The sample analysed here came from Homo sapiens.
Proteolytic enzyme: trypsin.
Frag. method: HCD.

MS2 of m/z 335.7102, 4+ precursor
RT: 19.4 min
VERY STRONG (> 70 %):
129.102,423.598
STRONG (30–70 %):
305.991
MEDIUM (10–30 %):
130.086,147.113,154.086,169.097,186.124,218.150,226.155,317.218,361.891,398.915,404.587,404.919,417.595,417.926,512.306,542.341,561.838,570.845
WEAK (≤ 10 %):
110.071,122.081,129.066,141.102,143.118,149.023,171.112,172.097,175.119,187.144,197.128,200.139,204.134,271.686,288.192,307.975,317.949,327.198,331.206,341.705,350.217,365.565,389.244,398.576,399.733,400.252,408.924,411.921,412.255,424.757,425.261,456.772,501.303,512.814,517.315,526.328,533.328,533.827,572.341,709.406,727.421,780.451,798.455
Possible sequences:
1. AGKVRGQTPKVAK - 0.99
Calculated monoisotopic mass: 1338.8096 Da
Matched intensity: 50%
Source protein: Ubiquitin-like FUBI-ribosomal protein eS30 fusion protein (FAU, P62861)
Organism: Homo sapiens
Observed mass: 1338.812 Da
Ions assigned:
y1 147.113
y2 218.150
y3 317.218
y5++ 271.686
y10+++ 361.891
y11+++ 404.587
y12+++ 423.598
y12++++ 317.949
b2 129.066
b8 798.455
b8++ 399.733
b10++ 512.306
b11++ 561.838
b12+++ 398.576
y1-H2O 129.102
y1-NH3 130.086
y2-H2O 200.139
y10-H2O++ 533.328
y10-NH3++ 533.827
b8-H2O 780.451
prec-H2O++++ 331.206
y11+++ M+1 404.919